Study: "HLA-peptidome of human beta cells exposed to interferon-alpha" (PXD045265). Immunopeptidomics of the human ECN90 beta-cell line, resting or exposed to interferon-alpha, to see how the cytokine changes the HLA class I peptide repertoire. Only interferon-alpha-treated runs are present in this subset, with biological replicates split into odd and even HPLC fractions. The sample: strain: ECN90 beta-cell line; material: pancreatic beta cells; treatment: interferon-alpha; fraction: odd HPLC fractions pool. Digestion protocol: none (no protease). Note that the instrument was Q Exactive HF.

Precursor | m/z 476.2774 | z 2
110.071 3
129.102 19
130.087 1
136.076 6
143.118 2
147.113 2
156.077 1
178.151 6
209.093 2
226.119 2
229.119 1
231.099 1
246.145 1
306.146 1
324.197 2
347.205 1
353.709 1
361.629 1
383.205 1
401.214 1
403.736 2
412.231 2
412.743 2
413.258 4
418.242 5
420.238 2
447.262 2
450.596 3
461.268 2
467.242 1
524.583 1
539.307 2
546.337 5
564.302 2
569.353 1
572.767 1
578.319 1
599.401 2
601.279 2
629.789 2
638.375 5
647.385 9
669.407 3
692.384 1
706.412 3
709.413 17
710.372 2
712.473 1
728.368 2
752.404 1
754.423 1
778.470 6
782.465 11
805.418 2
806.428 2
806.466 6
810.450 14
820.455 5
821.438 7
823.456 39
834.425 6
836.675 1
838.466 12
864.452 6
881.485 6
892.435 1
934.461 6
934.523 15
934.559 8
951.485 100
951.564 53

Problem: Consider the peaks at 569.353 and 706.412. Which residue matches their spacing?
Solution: The match is histidine (H): gap 137.059, residue mass 137.059.

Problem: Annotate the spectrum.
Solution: 246.145 y2 | 383.205 y3 | 539.307 y4 | 638.375 y5 | 709.413 y6 | 823.456 y7 | 412.231 y7++ | 569.353 b5 | 706.412 b6 | 353.709 b6++ | 820.455 b7 | 229.119 y2-NH3 | 692.384 y6-NH3 | 806.428 y7-NH3 | 226.119 b2-NH3 | 110.071 imm H

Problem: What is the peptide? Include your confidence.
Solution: KNAVRHNL - 0.99

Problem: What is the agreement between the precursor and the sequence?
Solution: Computed m/z 476.2778, giving -0.8 ppm error.

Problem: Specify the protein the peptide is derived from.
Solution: Forkhead box protein P4 (FOXP4, Q8IVH2), residues 512 to 519 (shared; other genes: 2).